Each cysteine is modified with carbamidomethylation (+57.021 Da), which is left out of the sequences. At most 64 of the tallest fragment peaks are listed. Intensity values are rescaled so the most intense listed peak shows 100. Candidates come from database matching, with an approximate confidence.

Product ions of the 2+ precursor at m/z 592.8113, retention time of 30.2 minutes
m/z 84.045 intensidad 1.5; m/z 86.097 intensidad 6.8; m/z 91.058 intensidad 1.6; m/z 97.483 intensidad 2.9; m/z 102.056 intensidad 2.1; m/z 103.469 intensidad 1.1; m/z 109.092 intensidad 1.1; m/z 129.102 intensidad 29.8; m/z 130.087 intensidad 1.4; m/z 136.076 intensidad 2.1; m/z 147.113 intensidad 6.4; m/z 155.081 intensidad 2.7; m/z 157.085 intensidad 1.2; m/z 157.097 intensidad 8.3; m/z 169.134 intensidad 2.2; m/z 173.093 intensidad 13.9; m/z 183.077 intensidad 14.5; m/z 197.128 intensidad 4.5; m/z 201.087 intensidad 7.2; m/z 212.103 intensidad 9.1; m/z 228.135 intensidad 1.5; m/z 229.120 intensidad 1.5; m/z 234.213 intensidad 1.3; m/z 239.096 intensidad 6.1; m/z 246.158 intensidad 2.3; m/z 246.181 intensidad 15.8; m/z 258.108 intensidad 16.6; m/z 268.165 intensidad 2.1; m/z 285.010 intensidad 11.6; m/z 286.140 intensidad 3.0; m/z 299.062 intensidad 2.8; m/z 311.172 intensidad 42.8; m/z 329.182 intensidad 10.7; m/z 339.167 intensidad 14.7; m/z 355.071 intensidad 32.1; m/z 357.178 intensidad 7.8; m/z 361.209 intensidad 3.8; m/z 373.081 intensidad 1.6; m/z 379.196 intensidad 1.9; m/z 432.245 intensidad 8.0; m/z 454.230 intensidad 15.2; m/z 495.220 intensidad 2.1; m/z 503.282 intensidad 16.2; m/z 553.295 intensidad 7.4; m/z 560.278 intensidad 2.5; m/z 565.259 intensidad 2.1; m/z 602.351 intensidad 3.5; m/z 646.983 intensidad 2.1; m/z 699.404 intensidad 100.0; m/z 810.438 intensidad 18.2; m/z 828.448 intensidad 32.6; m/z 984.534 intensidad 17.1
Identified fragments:
y1	147.11
y2	246.18
y3	361.21
y4	432.25
y5	503.28
y6	602.35
y7	699.40
y8	828.45
y10	984.53
b2	201.09
b3	258.11
b4	357.18
y1-H2O	129.10
y1-NH3	130.09
y8-H2O	810.44
b2-H2O	183.08
b4-H2O	339.17
b6-H2O	565.26
a1	102.06
a2	173.09
a4	329.18
int. GV	157.10
int. PV-CO	169.13
int. PV	197.13
int. AGV	228.14
int. VE	229.12
int. PVA	268.17
int. GVE	286.14
int. PVAAD	454.23
int. PVAADV	553.30
imm(E-H2O)	84.05
Candidate sequences:
- EAGVEPVAADVK, probability 0.99
Monoisotopic mass: 1183.6085 Da; Error: -0.4 ppm; Precursor neutral mass: 1183.608 Da; Stretches of unproven order: E1-A2

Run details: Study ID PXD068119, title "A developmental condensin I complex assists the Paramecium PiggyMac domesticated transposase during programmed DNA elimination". Organism of origin: Paramecium tetraurelia. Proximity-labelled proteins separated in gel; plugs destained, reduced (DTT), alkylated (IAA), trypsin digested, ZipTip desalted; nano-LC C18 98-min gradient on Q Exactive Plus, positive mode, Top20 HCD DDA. Peptides were generated by digestion with trypsin.